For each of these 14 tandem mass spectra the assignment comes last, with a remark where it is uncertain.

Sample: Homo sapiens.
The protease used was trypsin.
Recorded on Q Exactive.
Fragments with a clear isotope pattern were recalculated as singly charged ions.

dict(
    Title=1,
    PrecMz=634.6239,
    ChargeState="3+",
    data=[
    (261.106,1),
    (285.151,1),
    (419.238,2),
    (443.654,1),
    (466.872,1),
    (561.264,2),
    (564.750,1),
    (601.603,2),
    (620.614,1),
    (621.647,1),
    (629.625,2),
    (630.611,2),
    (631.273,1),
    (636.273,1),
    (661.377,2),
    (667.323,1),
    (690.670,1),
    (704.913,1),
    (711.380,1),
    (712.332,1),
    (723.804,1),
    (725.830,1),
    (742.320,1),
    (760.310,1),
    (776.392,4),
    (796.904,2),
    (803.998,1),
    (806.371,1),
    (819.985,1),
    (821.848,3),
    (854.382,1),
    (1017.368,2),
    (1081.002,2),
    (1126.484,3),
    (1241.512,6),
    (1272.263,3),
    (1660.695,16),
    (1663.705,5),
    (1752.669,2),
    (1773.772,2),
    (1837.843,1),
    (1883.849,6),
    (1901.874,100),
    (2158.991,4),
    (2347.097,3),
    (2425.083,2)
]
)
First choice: KIPNPDFFEDLEPFR, carrying a calcium ion in place of two protons (+37.947 Da) at an undetermined site (tentative)
Observed mass: 1900.850 Da
Assignments: 1901.87 p | 1660.70 y13 | 1241.51 b10 | 776.39 y6 | 1126.48 b9 | 821.85 y13-18(2+) | 1773.77 y14 | 419.24 y3 | 742.32 b12(2+)

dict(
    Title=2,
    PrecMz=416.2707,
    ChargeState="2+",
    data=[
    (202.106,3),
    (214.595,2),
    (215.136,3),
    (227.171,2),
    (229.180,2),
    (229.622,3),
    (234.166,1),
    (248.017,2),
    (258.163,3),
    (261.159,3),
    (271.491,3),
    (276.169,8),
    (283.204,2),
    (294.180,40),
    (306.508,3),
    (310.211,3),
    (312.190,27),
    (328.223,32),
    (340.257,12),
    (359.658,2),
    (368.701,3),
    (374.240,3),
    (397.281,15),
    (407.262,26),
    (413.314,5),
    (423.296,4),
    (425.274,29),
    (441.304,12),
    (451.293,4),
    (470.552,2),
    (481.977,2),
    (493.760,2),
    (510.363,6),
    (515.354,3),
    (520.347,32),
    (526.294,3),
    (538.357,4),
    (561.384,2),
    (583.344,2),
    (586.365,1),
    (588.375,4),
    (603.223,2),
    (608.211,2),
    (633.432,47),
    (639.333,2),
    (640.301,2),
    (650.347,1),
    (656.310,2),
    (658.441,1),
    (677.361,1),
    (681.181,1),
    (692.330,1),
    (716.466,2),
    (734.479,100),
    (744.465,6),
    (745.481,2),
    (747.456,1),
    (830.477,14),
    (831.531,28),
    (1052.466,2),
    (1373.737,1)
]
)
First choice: LTPIIFK (fair)
Observed mass: 830.527 Da
Assignments: 294.18 y2 | 520.35 y4 | 425.27 b4 | 831.53 p | 312.19 b3 | 407.26 y3 | 397.28 a4 | 276.17 y2-18 | 510.36 a5 | 538.36 b5 | 374.24 int IIF | 215.14 b2

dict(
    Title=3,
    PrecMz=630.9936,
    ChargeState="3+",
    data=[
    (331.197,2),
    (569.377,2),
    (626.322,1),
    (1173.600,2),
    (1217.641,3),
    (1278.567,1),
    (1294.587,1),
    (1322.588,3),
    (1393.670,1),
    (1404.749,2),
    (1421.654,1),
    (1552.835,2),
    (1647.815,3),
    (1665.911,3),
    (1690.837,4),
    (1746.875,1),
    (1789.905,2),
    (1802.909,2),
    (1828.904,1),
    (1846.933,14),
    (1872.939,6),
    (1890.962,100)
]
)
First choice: TVNELQNLTAAEVVVPR and a potassium ion in place of a proton (+37.956 Da), position not fixed by the fragments (tentative)
Observed mass: 1889.959 Da
Assignments: 1890.96 p | 1690.84 y15 | 1322.59 b12 | 569.38 y5 | 1789.91 y16 | 1294.59 a12 | 1421.65 b13

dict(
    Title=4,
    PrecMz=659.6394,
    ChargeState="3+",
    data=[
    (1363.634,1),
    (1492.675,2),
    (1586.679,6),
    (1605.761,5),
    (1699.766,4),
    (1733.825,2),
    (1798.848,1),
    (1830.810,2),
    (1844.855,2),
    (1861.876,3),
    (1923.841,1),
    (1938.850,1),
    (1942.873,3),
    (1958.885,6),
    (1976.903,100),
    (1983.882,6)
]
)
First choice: DQQLEALQQEHLDLMK with a potassium ion in place of a proton (+37.956 Da) (unlocalised) (good)
Protein's organism: Homo sapiens; Observed mass: 1975.896 Da
Assignments: 1976.90 p | 1586.68 b13 | 1605.76 y13 | 1699.77 b14 | 1861.88 y15 | 1844.86 y15-17 | 1733.83 y14 | 1492.68 y12 | 1830.81 b15 | 1363.63 y11

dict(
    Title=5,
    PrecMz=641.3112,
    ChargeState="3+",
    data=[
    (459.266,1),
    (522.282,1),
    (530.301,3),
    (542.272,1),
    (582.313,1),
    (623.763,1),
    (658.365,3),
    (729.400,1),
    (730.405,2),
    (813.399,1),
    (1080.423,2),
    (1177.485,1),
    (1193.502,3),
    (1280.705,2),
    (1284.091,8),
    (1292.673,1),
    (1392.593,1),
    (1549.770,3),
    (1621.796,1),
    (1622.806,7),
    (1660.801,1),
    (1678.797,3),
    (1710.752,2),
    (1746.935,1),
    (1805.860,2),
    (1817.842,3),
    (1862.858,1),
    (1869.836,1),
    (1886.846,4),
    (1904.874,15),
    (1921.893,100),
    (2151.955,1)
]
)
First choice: NEEDAAELVALAQAVNAR, carrying a potassium ion in place of a proton (+37.956 Da) at an undetermined site (tentative)
Observed mass: 1920.912 Da
Assignments: 1921.89 p | 658.37 y6 | 1678.80 y16 | 530.30 y5 | 1193.50 b11 | 1549.77 y15 | 1080.42 b10 | 1660.80 y16-18 | 729.40 y7 | 1292.67 y12 | 1392.59 b13 | 459.27 y4

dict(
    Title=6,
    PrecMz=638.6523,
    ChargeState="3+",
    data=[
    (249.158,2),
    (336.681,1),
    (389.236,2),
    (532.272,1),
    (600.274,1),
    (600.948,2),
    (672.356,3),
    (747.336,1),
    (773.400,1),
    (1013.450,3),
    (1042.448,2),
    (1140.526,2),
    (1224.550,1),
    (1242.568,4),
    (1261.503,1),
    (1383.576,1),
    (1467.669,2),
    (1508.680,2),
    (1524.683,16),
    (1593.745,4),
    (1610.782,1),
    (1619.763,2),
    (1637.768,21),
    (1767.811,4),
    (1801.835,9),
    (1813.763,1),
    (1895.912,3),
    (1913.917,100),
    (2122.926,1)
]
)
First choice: LYIGNLNESVTPADLEK, carrying a potassium ion in place of a proton (+37.956 Da) at an undetermined site (good)
Protein's organism: Homo sapiens; Observed mass: 1912.935 Da
Assignments: 1913.92 p | 1637.77 y15 | 1524.68 y14 | 1767.81 b16 | 1242.57 b11 | 672.36 y6 | 600.95 y16(3+) | 249.16 a2 | 1042.45 b9 | 389.24 y3 | 1619.76 y15-18 | 1467.67 y13 | 773.40 y7 | 1224.55 b11-18 | 336.68 y6(2+)

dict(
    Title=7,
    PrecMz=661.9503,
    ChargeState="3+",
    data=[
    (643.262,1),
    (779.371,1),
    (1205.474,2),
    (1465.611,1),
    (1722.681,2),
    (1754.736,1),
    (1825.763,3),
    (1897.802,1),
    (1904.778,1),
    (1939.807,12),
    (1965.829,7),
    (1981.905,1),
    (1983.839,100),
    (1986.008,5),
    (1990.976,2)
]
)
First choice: GTADVTHDLQEMKEESR with a calcium ion in place of two protons (+37.947 Da) (unlocalised) (tentative)
Observed mass: 1982.829 Da
Assignments: 1983.84 p | 1825.76 y15 | 1205.47 b11 | 1722.68 b15 | 1754.74 y14 | 643.26 y10-17(2+) | 779.37 y6

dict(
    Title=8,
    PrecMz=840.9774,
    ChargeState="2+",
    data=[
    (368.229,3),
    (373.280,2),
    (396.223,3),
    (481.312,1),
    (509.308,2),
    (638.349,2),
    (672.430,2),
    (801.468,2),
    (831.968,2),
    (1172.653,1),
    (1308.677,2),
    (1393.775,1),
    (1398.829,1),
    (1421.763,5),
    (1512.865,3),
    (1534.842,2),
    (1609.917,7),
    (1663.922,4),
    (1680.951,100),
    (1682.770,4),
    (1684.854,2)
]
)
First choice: APNILENKEGLELLK (firm)
Modifications: none; Monoisotopic mass: 1679.9458 Da; Protein's organism: Homo sapiens; Observed mass: 1679.940 Da; Termini: one end was not made by the enzyme
Assignments: 1680.95 p | 1609.92 y14 | 1421.76 b13 | 368.23 a4 | 396.22 b4 | 1512.87 y13 | 509.31 b5 | 638.35 b6 | 1534.84 b14 | 1308.68 b12 | 801.47 y7 | 672.43 y6 | 831.97 p-18(2+) | 373.28 y3 | 1398.83 y12 | 1172.65 y10 | 1393.78 a13 | 481.31 a5

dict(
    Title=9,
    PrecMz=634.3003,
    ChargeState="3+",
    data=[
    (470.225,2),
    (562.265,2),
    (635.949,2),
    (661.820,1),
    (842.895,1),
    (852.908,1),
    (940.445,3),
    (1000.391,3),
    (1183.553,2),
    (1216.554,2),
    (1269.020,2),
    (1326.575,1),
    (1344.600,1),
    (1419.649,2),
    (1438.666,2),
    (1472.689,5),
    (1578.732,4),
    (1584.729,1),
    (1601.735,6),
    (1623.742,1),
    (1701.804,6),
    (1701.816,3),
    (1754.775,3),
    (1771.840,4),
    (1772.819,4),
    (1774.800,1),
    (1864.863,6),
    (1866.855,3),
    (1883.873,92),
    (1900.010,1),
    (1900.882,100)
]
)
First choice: EAVEKEFEPLLNWMK with a calcium ion in place of two protons (+37.947 Da) (unlocalised) (tentative)
Observed mass: 1899.879 Da
Assignments: 1900.88 p | 1601.74 y12 | 1472.69 y11 | 1771.84 y14 | 1754.78 b14 | 1000.39 b8 | 1419.65 b12-18 | 1326.58 y10-18 | 1623.74 b13 | 1344.60 y10

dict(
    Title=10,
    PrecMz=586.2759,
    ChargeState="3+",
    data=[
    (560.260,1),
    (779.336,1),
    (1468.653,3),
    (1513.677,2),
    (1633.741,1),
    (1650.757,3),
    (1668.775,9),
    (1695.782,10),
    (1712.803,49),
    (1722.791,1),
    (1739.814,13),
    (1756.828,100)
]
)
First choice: no confident match
Observed mass: 1755.806 Da

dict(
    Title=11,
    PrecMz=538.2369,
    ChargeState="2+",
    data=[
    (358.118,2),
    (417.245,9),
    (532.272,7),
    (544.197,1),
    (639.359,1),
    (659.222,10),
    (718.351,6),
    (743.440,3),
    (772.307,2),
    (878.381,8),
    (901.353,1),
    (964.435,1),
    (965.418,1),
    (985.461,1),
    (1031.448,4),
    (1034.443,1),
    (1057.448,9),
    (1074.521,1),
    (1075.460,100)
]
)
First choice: QS[Dehydrated]C[Carbamidomethyl]WDLER (fair)
Observed mass: 1074.459 Da
Assignments: 1075.46 p | 659.22 b5 | 417.25 y3 | 878.38 y6 | 532.27 y4 | 718.35 y5 | 358.12 b3 | 772.31 b6 | 544.20 b4 | 901.35 b7

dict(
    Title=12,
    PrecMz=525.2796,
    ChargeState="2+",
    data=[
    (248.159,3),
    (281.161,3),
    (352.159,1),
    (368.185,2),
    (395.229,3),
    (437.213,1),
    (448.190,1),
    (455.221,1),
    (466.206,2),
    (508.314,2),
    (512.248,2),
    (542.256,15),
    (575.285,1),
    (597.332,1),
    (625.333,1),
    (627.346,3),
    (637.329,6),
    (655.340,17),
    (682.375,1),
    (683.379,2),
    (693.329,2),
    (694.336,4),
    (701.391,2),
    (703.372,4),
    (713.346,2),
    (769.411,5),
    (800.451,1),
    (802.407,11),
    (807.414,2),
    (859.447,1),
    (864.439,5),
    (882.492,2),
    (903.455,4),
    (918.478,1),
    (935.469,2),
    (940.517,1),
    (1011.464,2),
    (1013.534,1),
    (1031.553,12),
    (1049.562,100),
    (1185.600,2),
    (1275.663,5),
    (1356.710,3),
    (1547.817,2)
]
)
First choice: unassigned
Observed mass: 1048.545 Da

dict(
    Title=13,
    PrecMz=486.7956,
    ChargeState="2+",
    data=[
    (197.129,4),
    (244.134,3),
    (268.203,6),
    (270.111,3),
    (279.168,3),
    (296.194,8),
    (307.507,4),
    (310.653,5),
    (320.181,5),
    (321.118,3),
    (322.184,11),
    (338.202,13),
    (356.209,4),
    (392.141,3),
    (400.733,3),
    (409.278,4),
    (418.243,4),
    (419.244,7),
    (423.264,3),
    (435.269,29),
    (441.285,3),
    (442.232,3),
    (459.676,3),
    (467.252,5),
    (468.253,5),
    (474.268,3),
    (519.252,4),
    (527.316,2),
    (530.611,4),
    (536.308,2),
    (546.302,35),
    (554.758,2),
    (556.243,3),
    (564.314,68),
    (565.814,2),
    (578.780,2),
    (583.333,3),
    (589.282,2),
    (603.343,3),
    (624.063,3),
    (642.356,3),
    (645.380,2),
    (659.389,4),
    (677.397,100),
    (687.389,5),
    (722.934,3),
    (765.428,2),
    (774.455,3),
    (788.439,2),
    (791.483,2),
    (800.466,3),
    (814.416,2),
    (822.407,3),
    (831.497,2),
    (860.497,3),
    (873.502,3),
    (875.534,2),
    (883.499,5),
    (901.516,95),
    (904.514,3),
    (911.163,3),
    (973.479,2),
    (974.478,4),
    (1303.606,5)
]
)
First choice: VT[Dehydrated]ILELFR (good)
Modifications: dehydration on T2; Monoisotopic mass: 971.5804 Da; Protein's organism: Homo sapiens; Observed mass: 971.577 Da
Assignments: 677.40 y5 | 564.31 y4 | 546.30 y4-18 | 435.27 y3 | 322.18 y2 | 296.19 b3 | 268.20 a3 | 659.39 y5-18 | 418.24 y3-17 | 409.28 b4 | 873.50 y7

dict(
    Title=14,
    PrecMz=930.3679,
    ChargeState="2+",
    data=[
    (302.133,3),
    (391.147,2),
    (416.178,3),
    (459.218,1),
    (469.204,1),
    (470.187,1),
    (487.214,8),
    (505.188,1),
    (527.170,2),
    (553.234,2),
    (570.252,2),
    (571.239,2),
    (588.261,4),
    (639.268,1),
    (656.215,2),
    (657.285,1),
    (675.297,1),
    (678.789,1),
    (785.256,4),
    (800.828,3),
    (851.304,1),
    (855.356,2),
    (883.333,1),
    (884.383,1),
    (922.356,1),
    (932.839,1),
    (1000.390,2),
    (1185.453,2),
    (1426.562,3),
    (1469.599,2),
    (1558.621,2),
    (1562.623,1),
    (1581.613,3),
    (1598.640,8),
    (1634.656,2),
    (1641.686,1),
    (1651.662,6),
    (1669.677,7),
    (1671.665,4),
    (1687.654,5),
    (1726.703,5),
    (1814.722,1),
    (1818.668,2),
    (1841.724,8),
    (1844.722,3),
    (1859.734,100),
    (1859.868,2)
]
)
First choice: TAENATSGETLEENEAGD plus a sodium ion in place of a proton (+21.982 Da), site not determined (good)
Protein's organism: Homo sapiens; Observed mass: 1858.721 Da
Assignments: 1859.73 p | 1598.64 b15 | 487.21 b5 | 1669.68 b16 | 1651.66 b16-18 | 1726.70 b17 | 1687.65 y16 | 785.26 y7 | 588.26 b6 | 1426.56 y14-18 | 416.18 b4 | 1581.61 b15-17 | 302.13 b3 | 1469.60 b14 | 656.22 y6 | 570.25 b6-18 | 1558.62 y15 | 391.15 y4 | 571.24 b6-17 | 1185.45 y11 | 470.19 b5-17 | 657.29 b7-18 | 675.30 b7 | 459.22 a5 | 1641.69 a16 | 469.20 b5-18 | 505.19 y5